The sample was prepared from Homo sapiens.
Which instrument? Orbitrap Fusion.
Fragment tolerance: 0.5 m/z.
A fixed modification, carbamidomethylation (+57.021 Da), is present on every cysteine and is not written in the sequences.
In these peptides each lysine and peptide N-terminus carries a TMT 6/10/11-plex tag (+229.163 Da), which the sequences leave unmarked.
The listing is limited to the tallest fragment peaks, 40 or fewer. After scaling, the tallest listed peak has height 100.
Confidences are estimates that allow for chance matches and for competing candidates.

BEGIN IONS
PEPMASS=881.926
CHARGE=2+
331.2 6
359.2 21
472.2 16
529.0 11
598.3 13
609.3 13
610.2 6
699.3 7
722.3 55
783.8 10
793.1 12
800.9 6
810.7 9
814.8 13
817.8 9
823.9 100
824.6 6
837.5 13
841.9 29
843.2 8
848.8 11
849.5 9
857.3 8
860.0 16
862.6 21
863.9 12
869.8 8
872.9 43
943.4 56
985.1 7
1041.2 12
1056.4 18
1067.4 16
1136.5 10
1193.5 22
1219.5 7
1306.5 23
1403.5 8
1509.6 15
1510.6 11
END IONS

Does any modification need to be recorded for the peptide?
Yes. On the peptide: phosphorylation on S4.

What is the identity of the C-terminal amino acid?
R, arginine.

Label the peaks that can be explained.
y5 609.3
y6 +I 722.3
y7 +D 837.5
y9 +TE 1067.4
b1 +E 359.2
b2 +L 472.2
b7 1041.2
y11-H3PO4 1193.5
y12-H3PO4 1306.5
b4-H3PO4 598.3
b5-H3PO4 699.3
b7-H3PO4 943.4
b8-H3PO4 1056.4
b9-H3PO4 1219.5
b11-H3PO4 1403.5
a1 331.2
y10-H3PO4 or b8-H2O 1136.5
precursor-H2O 2+ 872.9
y5 isotope 610.2

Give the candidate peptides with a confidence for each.
1. ELGS[+79.9663]TEDIYLASR	probable, 90%
2. ELGST[+79.9663]EDIYLASR	outside chance, 10%
Too few site-determining ions to place the modification firmly.

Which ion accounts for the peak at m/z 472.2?
m/z: 472.2 | Ion: b2 | Description: the first 2 residues (EL), charge 1+

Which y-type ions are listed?
y5, y6, y7 and y9.